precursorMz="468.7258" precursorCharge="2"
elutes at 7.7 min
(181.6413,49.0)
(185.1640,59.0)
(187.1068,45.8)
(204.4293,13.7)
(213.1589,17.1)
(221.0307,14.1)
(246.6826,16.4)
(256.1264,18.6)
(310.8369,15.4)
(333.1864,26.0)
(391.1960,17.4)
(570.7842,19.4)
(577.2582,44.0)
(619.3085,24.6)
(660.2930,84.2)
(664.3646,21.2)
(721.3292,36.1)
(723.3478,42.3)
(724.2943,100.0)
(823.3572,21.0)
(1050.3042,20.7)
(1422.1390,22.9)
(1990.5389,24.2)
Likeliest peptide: IVM[+15.9949]EDGTR
How sure: near certain
Chemical formula: C37H65N11O15S | Mass error: -1.3 ppm | Backbone bonds with an ion: 4 of 7 | Observed mass: 935.437 Da
Fragment annotation: 185.16 (a2) | 213.16 (b2) | 333.19 (y3) | 577.26 (y5) | 660.29 (y6-CH4SO) | 724.29 (y6) | 823.36 (y7)

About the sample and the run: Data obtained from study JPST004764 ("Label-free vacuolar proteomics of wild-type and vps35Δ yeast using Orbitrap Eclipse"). Organism: Saccharomyces cerevisiae. The sample: strain: BY4741; material: isolated vacuoles; genotype: vps35 deletion; time: stationary phase. The digesting enzyme was trypsin. Setup: Orbitrap Eclipse, HCD.